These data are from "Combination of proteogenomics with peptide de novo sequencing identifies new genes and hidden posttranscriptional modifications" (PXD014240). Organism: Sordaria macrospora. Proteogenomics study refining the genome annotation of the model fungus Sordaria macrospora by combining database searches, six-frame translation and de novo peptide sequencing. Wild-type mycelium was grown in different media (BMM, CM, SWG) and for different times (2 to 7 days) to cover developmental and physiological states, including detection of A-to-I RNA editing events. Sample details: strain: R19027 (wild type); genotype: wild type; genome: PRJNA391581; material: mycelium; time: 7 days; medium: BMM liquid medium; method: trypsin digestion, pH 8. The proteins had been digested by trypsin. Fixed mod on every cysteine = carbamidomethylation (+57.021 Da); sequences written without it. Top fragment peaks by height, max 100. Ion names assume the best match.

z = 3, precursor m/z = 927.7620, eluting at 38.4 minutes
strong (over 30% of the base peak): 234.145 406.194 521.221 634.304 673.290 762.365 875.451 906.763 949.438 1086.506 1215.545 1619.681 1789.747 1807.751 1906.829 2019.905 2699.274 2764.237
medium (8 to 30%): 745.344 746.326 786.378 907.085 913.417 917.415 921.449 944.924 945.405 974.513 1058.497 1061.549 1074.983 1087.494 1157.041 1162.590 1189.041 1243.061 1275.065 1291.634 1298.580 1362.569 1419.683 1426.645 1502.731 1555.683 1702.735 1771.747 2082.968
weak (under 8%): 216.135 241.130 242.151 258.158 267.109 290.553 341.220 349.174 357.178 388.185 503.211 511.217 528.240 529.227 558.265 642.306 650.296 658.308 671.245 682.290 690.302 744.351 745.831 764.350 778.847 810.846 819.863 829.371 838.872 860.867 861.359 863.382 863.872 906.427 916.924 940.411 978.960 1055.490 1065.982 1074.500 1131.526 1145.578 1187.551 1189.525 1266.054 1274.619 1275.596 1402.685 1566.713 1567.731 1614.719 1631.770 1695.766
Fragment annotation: 234.15 is y2, 349.17 is y3, 406.19 is y4, 521.22 is y5, 634.30 is y6, 762.37 is y7, 875.45 is y8, 974.51 is y9, 1061.55 is y10, 1162.59 is y11, 1291.63 is y12, 1419.68 is y13, 1566.71 is y14, 1695.77 is y15, 916.92 is y16^2, 258.16 is b2, 558.27 is b5, 673.29 is b6, 786.38 is b7, 949.44 is b8, 1086.51 is b9, 1215.55 is b10, 1362.57 is b11, 745.83 is b12^2, 1619.68 is b13, 860.87 is b14^2, 1807.75 is b15, 1906.83 is b16, 2019.91 is b17, 1074.50 is b18^2, 216.14 is y2-18, 388.19 is y4-18, 503.21 is y5-18, 744.35 is y7-18, 745.34 is y7-17, 1145.58 is y11-17, 1274.62 is y12-17, 1402.69 is y13-17, 1502.73 is y14-64, 1631.77 is y15-64, 1189.04 is y21-18^2, 1189.53 is y21-17^2, 241.13 is b2-17, 1298.58 is b11-64, 1426.65 is b12-64, 1555.68 is b13-64, 1702.74 is b14-18, 1789.75 is b15-18, 944.92 is b16-18^2, 945.41 is b16-17^2, 1065.98 is b18-17^2, 1266.05 is b22-17^2, 921.45 is a8, 1058.50 is a9, 1187.55 is a10, 906.43 is parent-64^3, 242.15 is internal-IQ, 267.11 is internal-HE, 341.22 is internal-VIQ, 357.18 is internal-QLD
Proposed peptide: TREGNDLYHEM[Oxidation]QETSVIQLDGDSK (confidence 99%)
Chemical formula: C114H181N33O46S
Theoretical neutral mass: 2780.2559 Da
Bond coverage: 19 of 23
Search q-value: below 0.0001
Organism: Sordaria macrospora
Measured neutral mass: 2780.264 Da
Residues whose order the peaks leave open: T1-R2, E3-N5, S23-K24